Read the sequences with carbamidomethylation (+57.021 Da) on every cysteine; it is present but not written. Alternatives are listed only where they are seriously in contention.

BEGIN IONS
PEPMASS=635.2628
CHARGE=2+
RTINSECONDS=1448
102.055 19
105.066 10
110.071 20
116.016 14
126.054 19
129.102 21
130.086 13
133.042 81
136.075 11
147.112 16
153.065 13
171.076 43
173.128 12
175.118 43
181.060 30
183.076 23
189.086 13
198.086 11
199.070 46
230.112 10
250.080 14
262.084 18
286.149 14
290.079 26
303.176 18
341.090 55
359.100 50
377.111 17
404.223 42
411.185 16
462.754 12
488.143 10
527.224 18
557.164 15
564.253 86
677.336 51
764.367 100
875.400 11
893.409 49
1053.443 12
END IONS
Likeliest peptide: ESCESLCTQR [0.99]
Modifications: only the fixed ones; Chemical formula: C47H80N16O21S2; Calculated monoisotopic mass: 1268.5125 Da; Explained intensity: 67%; Backbone bonds with an ion: 8 of 9; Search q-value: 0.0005; Residues whose order the peaks leave open: E1-S2
Labelled peaks: 102.055 a1, 133.042 imm. C(cam), 175.118 y1, 189.086 a2, 199.070 b2-H2O, 230.112 internal-TQ, 262.084 internal-CT, 286.149 y2-NH3, 290.079 internal-CE, 303.176 y2, 359.100 b3-H2O, 377.111 b3, 404.223 y3, 488.143 b4-H2O, 527.224 y8^2, 564.253 y4, 677.336 y5, 764.367 y6, 875.400 y7-H2O, 893.409 y7, 1053.443 y8

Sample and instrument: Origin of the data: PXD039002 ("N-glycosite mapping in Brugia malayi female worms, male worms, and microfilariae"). Source organism: Brugia malayi. Experimental condition: material: microfilariae; time: microfilariae; treatment: PNGase F deglycosylation in 18O water; extract: total tryptic peptides (no enrichment). Cleaved with trypsin. MS2 spectra: HCD, acquired on Q Exactive.